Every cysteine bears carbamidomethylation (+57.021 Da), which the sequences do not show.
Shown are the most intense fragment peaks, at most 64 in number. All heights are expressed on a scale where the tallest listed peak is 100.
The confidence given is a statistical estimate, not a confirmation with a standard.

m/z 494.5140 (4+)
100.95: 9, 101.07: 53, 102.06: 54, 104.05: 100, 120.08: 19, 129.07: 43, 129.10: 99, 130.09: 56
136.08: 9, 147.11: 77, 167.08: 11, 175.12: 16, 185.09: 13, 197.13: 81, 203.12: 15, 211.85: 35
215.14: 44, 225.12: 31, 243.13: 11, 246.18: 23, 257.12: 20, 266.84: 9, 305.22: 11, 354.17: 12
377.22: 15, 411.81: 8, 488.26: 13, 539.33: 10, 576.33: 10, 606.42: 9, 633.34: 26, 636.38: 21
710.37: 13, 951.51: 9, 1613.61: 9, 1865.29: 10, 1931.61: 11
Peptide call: EIELKDKLQNMGAQMVK
Probability correct: 90%
Elemental formula: C84H147N23O27S2 | Monoisotopic mass: 1974.0278 Da | Mass error: -0.5 ppm | Backbone bonds with an ion: 6 of 16 | From protein: Chaperonin GroEL (groEL, Q0KDR7) | Protein's organism: Cupriavidus necator | Neutral mass: 1974.027 Da
Ion assignments: 101.07 [Imm-Q] | 102.06 [a1] | 104.05 [Imm-M] | 129.07 [int GA] | 129.10 [y1-18] | 130.09 [y1-17] | 147.11 [y1] | 215.14 [a2] | 225.12 [b2-18] | 243.13 [b2] | 246.18 [y2] | 257.12 [int GAQ] | 354.17 [b3-18] | 377.22 [y3] | 488.26 [y4-17] | 576.33 [y5] | 633.34 [y6] | 710.37 [b6-18]

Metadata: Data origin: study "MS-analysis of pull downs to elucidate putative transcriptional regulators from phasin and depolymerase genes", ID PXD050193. The sample derives from Cupriavidus necator H16. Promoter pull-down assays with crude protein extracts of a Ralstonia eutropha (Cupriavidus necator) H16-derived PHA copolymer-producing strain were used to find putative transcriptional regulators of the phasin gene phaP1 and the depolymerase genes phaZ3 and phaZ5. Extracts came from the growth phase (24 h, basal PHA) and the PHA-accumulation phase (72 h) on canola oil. Conditions of this sample: strain: Re2058/pCB113 (derived from H16); material: promoter pull-down eluate from crude protein extract; medium: mineral salts medium with canola oil and urea; treatment: promoter DNA pull-down. The peptides come from proteins digested with trypsin. Analysis was carried out on Q Exactive HF. Peaks come from MaxQuant's processed lists, in which most multiply charged fragments are given as 1+.